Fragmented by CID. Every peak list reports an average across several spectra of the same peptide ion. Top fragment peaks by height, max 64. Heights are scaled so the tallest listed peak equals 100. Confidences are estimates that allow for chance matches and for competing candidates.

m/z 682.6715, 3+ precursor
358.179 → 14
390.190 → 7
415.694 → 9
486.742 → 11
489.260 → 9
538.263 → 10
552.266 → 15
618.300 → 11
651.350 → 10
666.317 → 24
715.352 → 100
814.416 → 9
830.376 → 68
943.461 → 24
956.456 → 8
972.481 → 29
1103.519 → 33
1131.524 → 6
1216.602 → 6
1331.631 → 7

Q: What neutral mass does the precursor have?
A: 2044.993 Da, obtained as 3 × (m/z − 1.00728).

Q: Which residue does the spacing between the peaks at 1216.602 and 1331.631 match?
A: The residue mass of aspartate (D) is 115.027, which matches the gap of 115.029.

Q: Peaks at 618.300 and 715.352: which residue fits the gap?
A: The residue mass of proline (P) is 97.053, which matches the gap of 97.052.

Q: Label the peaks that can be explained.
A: 390.190: y3 | 489.260: y4 | 618.300: y5 | 715.352: y6 | 358.179: y6 2+ | 830.376: y7 | 415.694: y7 2+ | 943.461: y8 | 1131.524: y10 | 651.350: b6 | 814.416: b7 | 972.481: b9 | 486.742: b9 2+ | 1103.519: b10 | 552.266: b10 2+ | 1216.602: b11 | 1331.631: b12 | 666.317: b12 2+

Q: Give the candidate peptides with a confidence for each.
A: FPGLHVYTGMIDPEVNEK [almost certain]

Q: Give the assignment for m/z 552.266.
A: m/z 552.266 corresponds to b10 2+, i.e. the first 10 residues (FPGLHVYTGM), charge 2+.